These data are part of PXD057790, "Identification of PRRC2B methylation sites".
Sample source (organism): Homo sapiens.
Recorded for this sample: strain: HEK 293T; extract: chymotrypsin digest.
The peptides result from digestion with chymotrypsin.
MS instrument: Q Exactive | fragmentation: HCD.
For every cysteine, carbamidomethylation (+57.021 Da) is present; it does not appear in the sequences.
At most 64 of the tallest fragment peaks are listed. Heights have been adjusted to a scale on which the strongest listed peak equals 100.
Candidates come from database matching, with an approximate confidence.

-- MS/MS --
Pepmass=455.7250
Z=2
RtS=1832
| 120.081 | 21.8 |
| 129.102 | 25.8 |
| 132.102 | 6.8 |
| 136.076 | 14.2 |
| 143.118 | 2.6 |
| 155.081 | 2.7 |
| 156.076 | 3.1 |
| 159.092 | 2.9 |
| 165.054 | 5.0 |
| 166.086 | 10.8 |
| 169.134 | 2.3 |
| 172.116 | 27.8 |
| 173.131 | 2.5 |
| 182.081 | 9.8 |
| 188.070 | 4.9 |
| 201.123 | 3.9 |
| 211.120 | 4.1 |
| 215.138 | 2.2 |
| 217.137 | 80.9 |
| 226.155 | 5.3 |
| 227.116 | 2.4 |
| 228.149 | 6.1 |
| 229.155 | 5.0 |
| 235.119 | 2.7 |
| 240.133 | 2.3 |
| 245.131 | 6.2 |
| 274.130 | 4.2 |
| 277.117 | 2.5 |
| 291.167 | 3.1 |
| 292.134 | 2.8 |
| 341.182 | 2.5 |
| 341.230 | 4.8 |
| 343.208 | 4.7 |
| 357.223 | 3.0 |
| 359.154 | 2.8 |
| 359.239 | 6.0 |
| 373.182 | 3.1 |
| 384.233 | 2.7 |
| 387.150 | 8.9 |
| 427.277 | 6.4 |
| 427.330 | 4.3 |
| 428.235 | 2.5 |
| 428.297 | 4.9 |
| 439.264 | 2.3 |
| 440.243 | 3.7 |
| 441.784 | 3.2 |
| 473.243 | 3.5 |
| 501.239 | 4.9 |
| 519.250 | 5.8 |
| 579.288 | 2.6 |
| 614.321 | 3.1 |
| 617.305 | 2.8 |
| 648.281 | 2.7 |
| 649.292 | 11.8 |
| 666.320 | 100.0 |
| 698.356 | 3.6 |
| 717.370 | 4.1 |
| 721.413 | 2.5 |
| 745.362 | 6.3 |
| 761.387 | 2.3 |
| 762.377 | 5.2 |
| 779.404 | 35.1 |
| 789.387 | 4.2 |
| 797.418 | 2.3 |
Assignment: MISREQF (99%)
Modified residues: none
Elemental formula: C39H63N11O12S
Backbone bonds with an ion: 5 of 6
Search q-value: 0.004
From protein: La-related protein 1 (LARP1, Q6PKG0)
Protein positions: 714-720
Taxon: Homo sapiens
Measured neutral mass: 909.435 Da
Cleavage: one end was not made by the enzyme
Fragment assignments:
- 120.081: immonium F
- 166.086: y1
- 201.123: internal IS
- 217.137: a2
- 245.131: b2
- 277.117: y2-NH3
- 357.223: internal ISR
- 373.182: b6 2+
- 501.239: internal SREQ
- 579.288: y4
- 617.305: b5
- 649.292: y5-NH3
- 666.320: y5
- 717.370: a6
- 745.362: b6
- 761.387: y6-H2O
- 762.377: y6-NH3
- 779.404: y6